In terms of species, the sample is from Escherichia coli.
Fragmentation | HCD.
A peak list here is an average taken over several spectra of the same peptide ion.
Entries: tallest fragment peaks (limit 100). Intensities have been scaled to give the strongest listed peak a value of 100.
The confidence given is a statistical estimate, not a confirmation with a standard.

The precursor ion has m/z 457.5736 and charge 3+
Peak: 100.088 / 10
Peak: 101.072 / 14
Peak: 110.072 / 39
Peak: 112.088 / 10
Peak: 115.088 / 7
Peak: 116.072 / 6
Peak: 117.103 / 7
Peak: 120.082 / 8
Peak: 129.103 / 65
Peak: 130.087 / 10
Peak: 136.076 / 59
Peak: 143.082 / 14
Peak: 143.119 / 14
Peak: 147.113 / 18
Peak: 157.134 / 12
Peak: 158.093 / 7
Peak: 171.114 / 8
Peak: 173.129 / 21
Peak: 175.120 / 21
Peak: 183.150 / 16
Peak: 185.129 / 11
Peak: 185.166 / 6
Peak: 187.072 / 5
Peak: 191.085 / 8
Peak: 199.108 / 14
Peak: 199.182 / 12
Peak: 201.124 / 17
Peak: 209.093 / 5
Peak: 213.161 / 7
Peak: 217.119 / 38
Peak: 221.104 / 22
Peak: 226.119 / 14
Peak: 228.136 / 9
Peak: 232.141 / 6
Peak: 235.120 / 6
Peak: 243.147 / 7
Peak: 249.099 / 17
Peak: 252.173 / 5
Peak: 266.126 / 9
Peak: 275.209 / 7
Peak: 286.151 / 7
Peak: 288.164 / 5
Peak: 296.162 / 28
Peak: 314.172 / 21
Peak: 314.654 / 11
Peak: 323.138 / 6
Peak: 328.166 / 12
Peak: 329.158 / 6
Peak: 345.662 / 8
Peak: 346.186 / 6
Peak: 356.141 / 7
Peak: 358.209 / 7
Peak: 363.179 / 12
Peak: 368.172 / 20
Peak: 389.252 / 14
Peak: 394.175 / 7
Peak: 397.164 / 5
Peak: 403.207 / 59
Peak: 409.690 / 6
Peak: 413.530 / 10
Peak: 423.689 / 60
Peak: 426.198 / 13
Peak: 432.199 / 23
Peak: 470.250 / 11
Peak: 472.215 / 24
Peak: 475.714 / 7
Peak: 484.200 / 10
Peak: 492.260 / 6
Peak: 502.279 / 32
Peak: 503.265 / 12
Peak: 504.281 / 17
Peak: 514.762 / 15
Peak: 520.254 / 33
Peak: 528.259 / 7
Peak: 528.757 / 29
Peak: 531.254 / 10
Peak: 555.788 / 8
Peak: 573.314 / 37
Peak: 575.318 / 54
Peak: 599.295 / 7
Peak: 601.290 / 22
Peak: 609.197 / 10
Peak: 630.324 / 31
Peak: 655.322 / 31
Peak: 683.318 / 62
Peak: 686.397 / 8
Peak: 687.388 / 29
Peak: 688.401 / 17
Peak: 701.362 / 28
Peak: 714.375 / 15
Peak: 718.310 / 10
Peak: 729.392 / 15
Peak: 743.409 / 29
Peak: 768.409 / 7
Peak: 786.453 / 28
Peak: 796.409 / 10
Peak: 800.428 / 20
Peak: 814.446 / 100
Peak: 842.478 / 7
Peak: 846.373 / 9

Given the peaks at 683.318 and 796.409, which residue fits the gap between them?
gap=113.091; residue=leucine or isoleucine (L/I); residue mass=113.084

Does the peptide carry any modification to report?
Negative.

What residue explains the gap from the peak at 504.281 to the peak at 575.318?
The interval measures 71.037 and matches alanine (A), residue mass 71.037.

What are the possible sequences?
ERFSYLADNKK
ID confidence: almost certain, 99%

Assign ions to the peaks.
R-NH3 immonium (112.088); F immonium (120.082); y_1-H2O (129.103); y_1-NH3 (130.087); Y immonium (136.076); y_1 (147.113); y_2 (275.209); b_2 (286.151); y_5++ (288.164); y_3 (389.252); a_4 (492.260); y_4 (504.281); b_4 (520.254); y_5 (575.318); a_5 (655.322); b_5 (683.318); y_6 (688.401); a_6 (768.409); b_6 (796.409)

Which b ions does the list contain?
b2, b4, b5 and b6.